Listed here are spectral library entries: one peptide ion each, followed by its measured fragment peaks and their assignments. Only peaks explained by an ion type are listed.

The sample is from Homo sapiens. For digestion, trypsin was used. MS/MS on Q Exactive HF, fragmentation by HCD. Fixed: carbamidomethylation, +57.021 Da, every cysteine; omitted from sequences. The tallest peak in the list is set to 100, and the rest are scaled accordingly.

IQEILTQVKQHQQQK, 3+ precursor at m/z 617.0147
129.103 (65) = y1-H2O / 147.113 (21) = y1 / 242.150 (59) = b2 / 371.194 (20) = b3 / 626.839 (34) = y10++ / 683.386 (33) = y11++ / 795.940 (27) = y13-NH3++ / 804.446 (100) = y13++ / 868.479 (35) = y14++ / 924.497 (26) = y7
Est. probability: 0.99

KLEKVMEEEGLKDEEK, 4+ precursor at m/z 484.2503
147.113 (43) = y1 / 258.145 (26) = y2-H2O / 276.154 (28) = y2 / 405.203 (21) = y3 / 409.720 (30) = y7++ / 465.234 (26) = y8-H2O++ / 479.993 (100) = precursor-NH3++++ / 480.245 (64) = precursor-NH3++++ isotope / 602.635 (24) = y15+++ / 602.972 (34) = y15+++ isotope
648.324 (27) = y5 / 668.797 (23) = y11++ / 782.390 (23) = y13++
Est. probability: 0.99